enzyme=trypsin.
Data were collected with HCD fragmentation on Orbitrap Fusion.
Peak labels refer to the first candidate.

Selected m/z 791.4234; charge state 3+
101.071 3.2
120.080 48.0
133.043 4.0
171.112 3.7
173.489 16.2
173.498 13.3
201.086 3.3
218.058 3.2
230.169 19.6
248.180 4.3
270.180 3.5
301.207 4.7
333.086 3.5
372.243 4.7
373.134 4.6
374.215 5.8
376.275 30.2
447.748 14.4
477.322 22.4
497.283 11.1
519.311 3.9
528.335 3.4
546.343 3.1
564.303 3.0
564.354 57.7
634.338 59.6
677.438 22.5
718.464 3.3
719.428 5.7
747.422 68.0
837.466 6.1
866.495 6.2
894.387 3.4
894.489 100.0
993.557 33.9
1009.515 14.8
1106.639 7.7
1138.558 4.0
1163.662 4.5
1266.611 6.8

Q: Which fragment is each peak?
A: y1 at 376.275, y2 at 477.322, y3 at 564.354, y4 at 677.438, y5 at 837.466, y6(2+) at 447.748, y7 at 1009.515, y8 at 1138.558, y10 at 1266.611, b1 at 301.207, b2 at 372.243, b3 at 519.311, b4 at 634.338, b5 at 747.422, b6 at 894.489, b7 at 993.557, b8 at 1106.639, b9 at 1163.662, y3-18 at 546.343, a5 at 719.428, a6 at 866.495, LG internal at 171.112, AE internal at 201.086, GC(cam) internal at 218.058, VLG internal at 270.180, DGC(cam) internal at 333.086, GAED internal at 373.134, imm. F at 120.080, imm. C(cam) at 133.043, cleaved tag at 230.169

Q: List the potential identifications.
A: (tmt)-AAFDIFVLGAEDGC(cam)ISTK(tmt)
Match confidence: near certain, 99%